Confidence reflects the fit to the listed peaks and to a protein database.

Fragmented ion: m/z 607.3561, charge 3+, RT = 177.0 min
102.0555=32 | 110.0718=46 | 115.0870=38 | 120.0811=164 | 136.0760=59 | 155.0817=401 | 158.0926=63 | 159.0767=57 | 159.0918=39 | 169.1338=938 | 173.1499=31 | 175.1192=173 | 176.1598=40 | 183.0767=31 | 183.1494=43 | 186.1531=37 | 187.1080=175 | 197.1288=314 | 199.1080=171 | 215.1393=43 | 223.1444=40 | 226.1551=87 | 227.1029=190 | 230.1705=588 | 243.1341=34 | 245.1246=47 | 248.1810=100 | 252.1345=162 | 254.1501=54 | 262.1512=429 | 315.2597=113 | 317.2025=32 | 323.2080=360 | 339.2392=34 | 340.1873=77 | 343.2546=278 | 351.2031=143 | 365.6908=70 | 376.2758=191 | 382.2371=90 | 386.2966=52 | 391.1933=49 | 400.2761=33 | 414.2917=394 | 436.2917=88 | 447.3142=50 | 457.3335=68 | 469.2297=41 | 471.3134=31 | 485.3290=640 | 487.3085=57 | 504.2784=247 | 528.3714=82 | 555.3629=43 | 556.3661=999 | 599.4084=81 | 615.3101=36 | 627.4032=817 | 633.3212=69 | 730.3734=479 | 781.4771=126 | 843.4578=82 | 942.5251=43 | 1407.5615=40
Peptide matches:
1. [+229.1629]-LAAAAPGPVLPELESR - 0.99
Mods: a TMT 6/10/11-plex tag on the N-terminus
Formula: C79[13C]4H139N20[15N]O24
Calculated mass: 1819.0406 Da
Cleavages seen: 14 of 15
Order not shown by the fragments: P6-G7
Annotation: {"175.12": "y1", "262.15": "y2", "391.19": "y3", "504.28": "y4", "633.32": "y5", "730.37": "y6", "365.69": "y6++", "843.46": "y7", "942.53": "y8", "343.25": "b1", "414.29": "b2", "485.33": "b3", "556.37": "b4", "627.40": "b5", "781.48": "b7", "158.09": "y1-NH3", "245.12": "y2-NH3", "615.31": "y5-H2O", "315.26": "a1", "386.30": "a2", "457.33": "a3", "528.37": "a4", "599.41": "a5", "155.08": "internal PG", "169.13": "internal PV-CO", "197.13": "internal PV", "199.11": "internal PE-CO", "215.14": "internal EL-CO", "227.10": "internal PE", "243.13": "internal EL", "252.13": "internal PGP", "254.15": "internal GPV", "340.19": "internal LPE", "351.20": "internal PGPV", "469.23": "internal PELE", "102.06": "Imm-E", "230.17": "tag ion"}

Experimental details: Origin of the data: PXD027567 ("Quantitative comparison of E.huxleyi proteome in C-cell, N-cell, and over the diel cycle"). The biological source of the sample is Emiliania huxleyi. The proteins underwent trypsin digestion. Note that the data were acquired on Q Exactive HF with HCD fragmentation.